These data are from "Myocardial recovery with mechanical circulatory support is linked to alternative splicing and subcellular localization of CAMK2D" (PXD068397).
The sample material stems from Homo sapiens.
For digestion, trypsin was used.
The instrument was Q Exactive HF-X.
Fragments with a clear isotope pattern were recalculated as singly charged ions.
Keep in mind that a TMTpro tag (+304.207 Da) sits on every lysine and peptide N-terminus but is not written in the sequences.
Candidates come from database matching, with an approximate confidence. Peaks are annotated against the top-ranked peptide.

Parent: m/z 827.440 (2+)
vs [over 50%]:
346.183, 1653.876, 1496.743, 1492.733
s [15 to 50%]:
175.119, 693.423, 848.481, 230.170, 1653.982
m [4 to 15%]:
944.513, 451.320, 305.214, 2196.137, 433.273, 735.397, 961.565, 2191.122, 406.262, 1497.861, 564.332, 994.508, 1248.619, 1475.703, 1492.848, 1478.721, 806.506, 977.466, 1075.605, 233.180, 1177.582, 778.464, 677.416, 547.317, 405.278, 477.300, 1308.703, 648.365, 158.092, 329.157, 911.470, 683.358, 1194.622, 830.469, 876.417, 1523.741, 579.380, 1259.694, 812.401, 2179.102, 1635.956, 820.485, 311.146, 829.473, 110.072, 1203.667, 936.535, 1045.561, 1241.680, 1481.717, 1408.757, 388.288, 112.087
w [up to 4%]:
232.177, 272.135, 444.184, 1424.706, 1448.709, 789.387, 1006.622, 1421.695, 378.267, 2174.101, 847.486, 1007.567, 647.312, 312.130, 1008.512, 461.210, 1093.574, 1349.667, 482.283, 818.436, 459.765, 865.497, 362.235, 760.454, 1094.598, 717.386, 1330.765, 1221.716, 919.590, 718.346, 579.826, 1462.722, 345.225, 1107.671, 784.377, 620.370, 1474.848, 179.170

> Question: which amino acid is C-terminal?
Arginine, symbol R.

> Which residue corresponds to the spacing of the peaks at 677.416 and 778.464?
The two peaks differ by 101.048; this matches threonine (T), residue mass 101.048.

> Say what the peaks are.
346.183 is y3, 1653.876 is parent, 175.119 is y1, 305.214 is intact tag, 406.262 is b1, 564.332 is b3, 1248.619 is y13, 977.466 is y10, 1177.582 is y12, 778.464 is b5, 677.416 is b4, 477.300 is b2, 1308.703 is b11, 158.092 is y1-17, 329.157 is y3-17, 876.417 is y9, 936.535 is b7, 112.087 is R-17 immonium, 272.135 is y2-17, 444.184 is y4-17, 789.387 is y8, 378.267 is a1, 847.486 is b6-18, 1007.567 is b8, 647.312 is y6, 461.210 is y4, 818.436 is parent-18(2+), 865.497 is b6, 760.454 is b5-18, 1094.598 is b9, 718.346 is y7

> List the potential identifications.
{"TASLTSAASVDGNR": "99%"}

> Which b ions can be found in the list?
b1, b2, b3, b4, b5, b6, b7, b8, b9 and b11.